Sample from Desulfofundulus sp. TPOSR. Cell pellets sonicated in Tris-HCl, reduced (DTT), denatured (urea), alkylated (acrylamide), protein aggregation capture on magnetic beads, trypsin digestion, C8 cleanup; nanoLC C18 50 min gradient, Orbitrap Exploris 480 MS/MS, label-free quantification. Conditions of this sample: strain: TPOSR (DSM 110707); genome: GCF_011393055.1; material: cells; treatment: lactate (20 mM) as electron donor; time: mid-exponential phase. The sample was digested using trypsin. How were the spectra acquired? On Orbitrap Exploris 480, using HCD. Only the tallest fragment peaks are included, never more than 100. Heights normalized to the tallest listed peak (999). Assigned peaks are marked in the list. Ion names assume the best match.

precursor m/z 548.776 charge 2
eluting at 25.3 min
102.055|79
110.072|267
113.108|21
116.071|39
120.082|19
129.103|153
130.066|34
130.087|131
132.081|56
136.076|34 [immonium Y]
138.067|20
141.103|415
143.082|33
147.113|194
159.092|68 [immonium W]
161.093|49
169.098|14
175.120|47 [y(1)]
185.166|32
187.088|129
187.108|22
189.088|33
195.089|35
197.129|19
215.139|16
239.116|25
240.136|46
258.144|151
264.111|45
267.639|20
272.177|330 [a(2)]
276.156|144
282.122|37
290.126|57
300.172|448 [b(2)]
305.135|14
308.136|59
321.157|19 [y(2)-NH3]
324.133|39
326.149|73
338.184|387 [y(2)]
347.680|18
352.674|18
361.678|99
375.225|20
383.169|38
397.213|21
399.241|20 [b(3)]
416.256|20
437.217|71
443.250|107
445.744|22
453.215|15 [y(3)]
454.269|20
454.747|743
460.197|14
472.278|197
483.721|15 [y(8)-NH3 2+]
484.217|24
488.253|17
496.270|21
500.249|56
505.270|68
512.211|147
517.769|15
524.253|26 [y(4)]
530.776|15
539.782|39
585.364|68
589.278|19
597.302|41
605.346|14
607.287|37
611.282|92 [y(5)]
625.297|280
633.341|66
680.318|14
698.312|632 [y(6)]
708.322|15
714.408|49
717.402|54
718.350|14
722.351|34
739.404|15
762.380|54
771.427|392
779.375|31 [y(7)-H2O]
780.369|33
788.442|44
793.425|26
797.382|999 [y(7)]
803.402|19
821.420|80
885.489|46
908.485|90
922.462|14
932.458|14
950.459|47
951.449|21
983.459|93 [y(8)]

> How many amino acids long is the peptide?
Peptide length = 9 residues.

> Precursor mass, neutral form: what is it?
A neutral mass of 1095.537 Da follows from (m/z − 1.00728) × 2.

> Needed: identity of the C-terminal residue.
It is arginine (R).

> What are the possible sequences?
LWVSSADYR [99%]